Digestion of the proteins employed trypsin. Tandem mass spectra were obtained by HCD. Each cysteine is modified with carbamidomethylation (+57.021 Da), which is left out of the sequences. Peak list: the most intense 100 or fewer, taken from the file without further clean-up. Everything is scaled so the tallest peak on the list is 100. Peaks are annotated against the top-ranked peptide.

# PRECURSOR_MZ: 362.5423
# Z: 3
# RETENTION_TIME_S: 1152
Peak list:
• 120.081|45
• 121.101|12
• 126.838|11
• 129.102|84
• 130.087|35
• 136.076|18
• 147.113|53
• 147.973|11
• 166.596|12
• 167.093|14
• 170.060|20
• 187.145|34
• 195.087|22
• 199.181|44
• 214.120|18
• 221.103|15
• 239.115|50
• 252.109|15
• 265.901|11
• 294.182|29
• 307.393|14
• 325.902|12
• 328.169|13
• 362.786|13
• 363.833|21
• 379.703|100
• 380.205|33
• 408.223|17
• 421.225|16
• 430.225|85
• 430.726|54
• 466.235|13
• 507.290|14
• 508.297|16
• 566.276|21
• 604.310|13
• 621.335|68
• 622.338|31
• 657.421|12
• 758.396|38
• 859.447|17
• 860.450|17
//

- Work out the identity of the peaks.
  147.113 y1+ +K | 294.182 y2+ +F | 408.223 y3+ +N | 507.290 y4+ +V | 621.335 y5+ +N | 758.396 y6+ +H | 379.703 y6++ | 859.447 y7+ +T | 430.225 y7++ | 129.102 y1-H2O+ | 130.087 y1-NH3+ | 604.310 y5-NH3+ | 421.225 y7-H2O++ | 199.181 a2+ | 214.120 internal-NV | 221.103 internal-TH-H2O | 239.115 internal-TH | 252.109 internal-HN | 120.081 imm(F) | 380.205 y6++ 13C | 430.726 y7++ 13C | 622.338 y5+ 13C | 860.450 y7+ 13C

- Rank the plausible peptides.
  IITHNVNFK (high)

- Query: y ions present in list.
  y1, y2, y3, y4, y5, y6 and y7.

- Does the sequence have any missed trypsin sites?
  No site was missed.